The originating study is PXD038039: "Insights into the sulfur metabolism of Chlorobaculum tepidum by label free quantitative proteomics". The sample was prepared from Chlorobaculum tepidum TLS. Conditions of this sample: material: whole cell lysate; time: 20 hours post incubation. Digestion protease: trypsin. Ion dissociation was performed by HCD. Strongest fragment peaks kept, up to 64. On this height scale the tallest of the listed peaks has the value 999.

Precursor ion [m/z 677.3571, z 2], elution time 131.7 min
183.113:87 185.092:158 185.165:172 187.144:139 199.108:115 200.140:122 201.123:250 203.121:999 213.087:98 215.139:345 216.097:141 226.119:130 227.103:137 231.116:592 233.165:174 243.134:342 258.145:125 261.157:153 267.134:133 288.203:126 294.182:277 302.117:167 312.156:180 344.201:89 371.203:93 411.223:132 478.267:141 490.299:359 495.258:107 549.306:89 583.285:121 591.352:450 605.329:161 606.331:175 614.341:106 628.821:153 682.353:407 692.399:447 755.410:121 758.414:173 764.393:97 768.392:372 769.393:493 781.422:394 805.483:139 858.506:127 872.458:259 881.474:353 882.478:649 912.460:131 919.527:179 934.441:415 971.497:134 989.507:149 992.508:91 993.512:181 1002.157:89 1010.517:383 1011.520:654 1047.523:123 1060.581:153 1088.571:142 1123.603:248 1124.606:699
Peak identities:
ion	m/z
y2	288.203
y4	490.299
y5	605.329
y6	768.392
y7	881.474
y8	1010.517
y9	1123.603
b2	231.116
b3	344.201
y8-H2O	992.508
a2	203.121
Peptide: MVIELYDTTLR
Estimated confidence: 99%
Formula: C60H100N14O19S
Matched intensity: 25%
Cleavages seen: 7 of 10
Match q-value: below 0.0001
Protein match: Citramalate synthase (leuA-1, Q8KES0)
Organism: Chlorobaculum tepidum
Looks chimeric with: ANRPAPPDDLINQLDNIR, charge 3, m/z 678.02; its peaks: y6 758.414, y7 872.458, b9 934.441, b10 1047.523